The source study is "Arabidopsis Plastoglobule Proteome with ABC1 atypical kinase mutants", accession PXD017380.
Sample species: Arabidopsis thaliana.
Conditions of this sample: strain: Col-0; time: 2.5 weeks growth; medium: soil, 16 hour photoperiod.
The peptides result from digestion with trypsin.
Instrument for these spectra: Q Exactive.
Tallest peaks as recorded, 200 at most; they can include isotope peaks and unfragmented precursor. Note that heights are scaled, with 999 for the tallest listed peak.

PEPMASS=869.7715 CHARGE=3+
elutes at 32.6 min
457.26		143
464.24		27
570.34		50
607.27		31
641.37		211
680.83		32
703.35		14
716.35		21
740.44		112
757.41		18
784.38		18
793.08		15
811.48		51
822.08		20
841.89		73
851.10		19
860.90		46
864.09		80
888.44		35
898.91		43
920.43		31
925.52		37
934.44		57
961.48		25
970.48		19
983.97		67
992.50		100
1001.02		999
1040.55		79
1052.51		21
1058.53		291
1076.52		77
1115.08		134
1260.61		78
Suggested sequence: GSSFLDPKGRGGSTGYDNAVALPAGGR
Posterior probability: 0.90
Close rivals: none in contention
Modified residues: none; Formula: C111H175N35O38; Theoretical neutral mass: 2606.2837 Da; Precursor error: +3.4 ppm; Bond coverage: 11 of 26; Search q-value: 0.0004; Measured neutral mass: 2606.293 Da; Stretches of unproven order: G1-F4, P7-K8, G9-Y16, P23-R27
Peak assignments:
y5: 457.26
y6: 570.34
b6: 607.27
y7: 641.37
y15-NH3 2+: 716.35
y8: 740.44
b16 2+: 784.38
y9: 811.48
b17 2+: 841.89
parent-NH3 3+: 864.09
y19 2+: 888.44
b18 2+: 898.91
y10: 925.52
b19 2+: 934.44
b20 2+: 983.97
y21-NH3 2+: 992.50
y21 2+: 1001.02
y11: 1040.55
y22 2+: 1058.53
y23 2+: 1115.08